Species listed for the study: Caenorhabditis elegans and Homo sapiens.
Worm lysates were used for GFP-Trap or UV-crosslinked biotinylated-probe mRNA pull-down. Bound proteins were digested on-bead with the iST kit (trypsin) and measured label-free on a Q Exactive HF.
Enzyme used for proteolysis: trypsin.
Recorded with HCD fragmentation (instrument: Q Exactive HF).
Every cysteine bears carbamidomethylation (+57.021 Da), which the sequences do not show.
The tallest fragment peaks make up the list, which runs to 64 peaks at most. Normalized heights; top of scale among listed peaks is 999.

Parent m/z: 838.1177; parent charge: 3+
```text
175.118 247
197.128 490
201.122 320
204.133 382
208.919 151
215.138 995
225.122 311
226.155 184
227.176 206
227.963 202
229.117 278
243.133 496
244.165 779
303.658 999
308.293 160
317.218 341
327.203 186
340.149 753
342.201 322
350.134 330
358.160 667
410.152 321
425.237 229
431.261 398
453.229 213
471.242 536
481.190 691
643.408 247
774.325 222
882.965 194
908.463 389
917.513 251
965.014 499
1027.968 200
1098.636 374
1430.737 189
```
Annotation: 215.14 (a2), 340.15 (b3-H2O), 358.16 (b3), 471.24 (b4), 965.01 (y17^2), 243.13 (b2), 431.26 (y4), 908.46 (y16^2), 204.13 (y2), 317.22 (y3), 342.20 (int. IDL), 201.12 (int. ID-CO), 225.12 (b2-H2O), 229.12 (int. ID), 643.41 (y6), 453.23 (b4-H2O), 227.18 (int. LL), 327.20 (int. LVN)
Putative peptide: EIDLLLGQTDDTRYHVLVNLGK (0.90)
Formula: C111H182N30O36
Monoisotopic mass: 2511.3333 Da
Precursor mass error: -0.8 ppm
Bonds covered: 9 of 21
Protein: U5 small nuclear ribonucleoprotein 200 kDa helicase (SNRNP200, O75643)
Position in protein: 156-177
Taxon: Homo sapiens
Residues whose order the peaks leave open: E1-I2, G7-V16, L17-V18, G21-K22